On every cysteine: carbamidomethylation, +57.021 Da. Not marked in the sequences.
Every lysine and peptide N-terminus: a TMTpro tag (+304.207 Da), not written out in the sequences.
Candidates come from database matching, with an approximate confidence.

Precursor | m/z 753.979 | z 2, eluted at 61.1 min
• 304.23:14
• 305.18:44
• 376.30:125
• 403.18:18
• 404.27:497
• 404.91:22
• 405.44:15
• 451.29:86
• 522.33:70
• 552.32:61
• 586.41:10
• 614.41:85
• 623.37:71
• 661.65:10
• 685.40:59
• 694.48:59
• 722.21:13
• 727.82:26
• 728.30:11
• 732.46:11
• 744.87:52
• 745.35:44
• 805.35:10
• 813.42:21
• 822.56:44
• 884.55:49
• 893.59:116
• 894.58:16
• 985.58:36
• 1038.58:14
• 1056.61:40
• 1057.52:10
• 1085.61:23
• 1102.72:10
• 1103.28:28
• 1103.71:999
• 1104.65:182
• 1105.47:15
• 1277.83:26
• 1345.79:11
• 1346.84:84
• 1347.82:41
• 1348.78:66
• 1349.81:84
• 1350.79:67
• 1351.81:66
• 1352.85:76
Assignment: VPIAQATAK
Confidence in the match: almost certain
Other possibilities: none close
Modifications: only the fixed ones | Chemical formula: C56[13C]14H121N13[15N]4O18 | Calculated monoisotopic mass: 1505.9427 Da | Protein: Pyrophosphate--fructose 6-phosphate 1-phosphotransferase (pfp, A0A291Q5P3) | Species: Streptomyces formicae | Precursor neutral mass: 1505.943 Da
Assignments: 451.29 (y1) | 522.33 (y2) | 623.37 (y3) | 694.48 (y4) | 822.56 (y5) | 893.59 (y6) | 1103.71 (y8) | 552.32 (y8++) | 404.27 (b1) | 614.41 (b3) | 685.40 (b4) | 813.42 (b5) | 884.55 (b6) | 985.58 (b7) | 1056.61 (b8) | 1085.61 (y8-H2O) | 1038.58 (b8-H2O) | 376.30 (a1) | 586.41 (a3) | 744.87 (prec-H2O++) | 894.58 (y6 13C) | 1057.52 (b8 13C) | 1104.65 (y8 13C)

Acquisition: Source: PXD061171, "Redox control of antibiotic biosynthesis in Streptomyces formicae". Sampled organism(s): Streptomyces formicae. The sample: material: whole-cell biomass; medium: SFM agar; time: 5 days growth. Enzyme used for proteolysis: trypsin. Instrument: Orbitrap Eclipse, CID. Expect fragment mass errors of up to 0.5 m/z.